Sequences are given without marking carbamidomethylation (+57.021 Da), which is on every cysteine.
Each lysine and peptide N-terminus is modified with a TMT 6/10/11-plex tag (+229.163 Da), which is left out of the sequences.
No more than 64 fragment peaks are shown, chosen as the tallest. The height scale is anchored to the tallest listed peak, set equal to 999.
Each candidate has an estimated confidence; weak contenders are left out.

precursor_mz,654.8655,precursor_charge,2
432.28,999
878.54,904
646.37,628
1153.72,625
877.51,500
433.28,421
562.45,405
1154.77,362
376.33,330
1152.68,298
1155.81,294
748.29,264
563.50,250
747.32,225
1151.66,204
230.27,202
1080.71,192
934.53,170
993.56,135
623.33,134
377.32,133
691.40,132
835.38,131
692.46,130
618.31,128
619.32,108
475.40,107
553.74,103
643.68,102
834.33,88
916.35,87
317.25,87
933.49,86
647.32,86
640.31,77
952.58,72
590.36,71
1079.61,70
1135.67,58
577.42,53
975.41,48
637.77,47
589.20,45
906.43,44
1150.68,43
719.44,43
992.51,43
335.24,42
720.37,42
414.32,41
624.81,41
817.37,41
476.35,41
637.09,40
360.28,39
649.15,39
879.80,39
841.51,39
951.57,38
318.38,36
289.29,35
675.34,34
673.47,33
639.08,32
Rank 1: SDWESVK
Est. probability: 99%
Alternatives: none
Explained intensity: 33% | From protein: 6-deoxyerythronolide-B synthase EryA1 (PAPYR_2110, A0ABQ8UUU9) | Protein positions: 6140-6146 | Observed mass: 1307.716 Da | Order not fixed by the main ion series: none
Annotation: 432.28 (b2) | 877.51 (y5) | 562.45 (y3) | 376.33 (y1) | 747.32 (b4) | 691.40 (y4) | 618.31 (b3) | 475.40 (y2) | 834.33 (b5) | 317.25 (b1) | 933.49 (b6) | 590.36 (a3) | 975.41 (y6-NH3) | 719.44 (a4) | 992.51 (y6) | 414.32 (b2-H2O) | 817.37 (b5-NH3) | 476.35 (y2 isotope) | 289.29 (a1) | 673.47 (y4-H2O)

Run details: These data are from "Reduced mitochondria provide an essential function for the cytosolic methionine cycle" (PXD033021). Sample origin: Paratrimastix pyriformis. For digestion, trypsin was used. Setup: Orbitrap Fusion, CID. Expect fragment mass errors of up to 0.5 m/z.